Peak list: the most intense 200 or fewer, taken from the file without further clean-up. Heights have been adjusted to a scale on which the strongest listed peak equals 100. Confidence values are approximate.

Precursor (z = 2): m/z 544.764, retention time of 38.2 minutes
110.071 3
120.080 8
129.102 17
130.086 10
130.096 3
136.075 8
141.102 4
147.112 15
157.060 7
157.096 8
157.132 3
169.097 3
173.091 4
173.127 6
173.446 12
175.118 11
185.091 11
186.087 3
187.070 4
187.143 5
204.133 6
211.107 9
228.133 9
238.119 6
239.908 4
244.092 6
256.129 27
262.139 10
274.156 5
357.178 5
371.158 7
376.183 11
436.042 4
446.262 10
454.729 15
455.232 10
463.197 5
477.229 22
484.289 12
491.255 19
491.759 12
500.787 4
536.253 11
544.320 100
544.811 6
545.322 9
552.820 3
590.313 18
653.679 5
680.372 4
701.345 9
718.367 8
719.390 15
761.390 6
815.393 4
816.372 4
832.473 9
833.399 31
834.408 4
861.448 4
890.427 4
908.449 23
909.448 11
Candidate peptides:
* [Formyl]-QVDQLTNDK (0.90)
Modifications: formylation on the N-terminus | Chemical formula: C44H73N13O19 | Share of listed intensity explained: 37% | Source protein: Vimentin (Vim, P20152) | Protein positions: 160-168 | Order not fixed by the main ion series: none
Matched peaks: [(129.10, "y1-H2O"), (130.09, "y1-NH3"), (147.11, "y1"), (157.06, "b1"), (228.13, "a2"), (238.12, "b2-H2O"), (244.09, "internal-DQ"), (256.13, "b2"), (262.14, "y2"), (357.18, "internal-DQL"), (371.16, "b3"), (376.18, "y3"), (477.23, "y4"), (536.25, "p-NH3^2"), (590.31, "y5"), (701.35, "y6-NH3"), (718.37, "y6"), (815.39, "y7-H2O"), (816.37, "y7-NH3"), (833.40, "y7"), (834.41, "y7 M+1")]

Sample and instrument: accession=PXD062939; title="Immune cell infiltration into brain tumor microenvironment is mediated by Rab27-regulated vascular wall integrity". Taxonomy: Mus musculus. The sample: genotype: Rab27a/b double heterozygous; time: 3 months of age. The proteins underwent trypsin digestion. The peptides were measured on Orbitrap Fusion.